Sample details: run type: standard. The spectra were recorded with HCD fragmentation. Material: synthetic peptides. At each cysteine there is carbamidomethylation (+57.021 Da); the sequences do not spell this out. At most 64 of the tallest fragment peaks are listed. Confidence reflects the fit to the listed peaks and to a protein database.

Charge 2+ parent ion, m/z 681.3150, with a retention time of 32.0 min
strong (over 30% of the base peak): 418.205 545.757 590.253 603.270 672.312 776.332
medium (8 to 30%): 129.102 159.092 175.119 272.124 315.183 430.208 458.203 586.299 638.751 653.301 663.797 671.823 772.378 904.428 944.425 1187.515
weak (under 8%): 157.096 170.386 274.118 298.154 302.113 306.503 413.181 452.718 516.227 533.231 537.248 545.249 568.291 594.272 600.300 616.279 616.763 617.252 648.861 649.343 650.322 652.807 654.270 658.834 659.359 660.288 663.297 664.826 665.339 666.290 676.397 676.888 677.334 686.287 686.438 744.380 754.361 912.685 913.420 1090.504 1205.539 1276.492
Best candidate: GVDWKWGDQDR (prob. 99%)
Backbone bonds with an ion: 9 of 10; Observed mass: 1360.615 Da; Order not shown by the fragments: Q9-D10
Annotation: 129.102 a2+, 157.096 b2+, 159.092 imm(W), 175.119 y1+, 272.124 b3+, 274.118 DW-CO internal, 302.113 DW internal, 315.183 WK internal, 418.205 y3+, 430.208 a4+, 452.718 y7++, 458.203 b4+, 533.231 y4+, 537.248 y8-NH3++, 545.757 y8++, 568.291 b5-H2O+, 586.299 b5+, 590.253 y5+, 603.270 y9++, 652.807 y10++, 672.312 prec-H2O++, 744.380 a6+, 754.361 b6-H2O+, 772.378 b6+, 776.332 y6+, 904.428 y7+, 944.425 b8+, 1090.504 y8+, 1187.515 b10+, 1205.539 y9+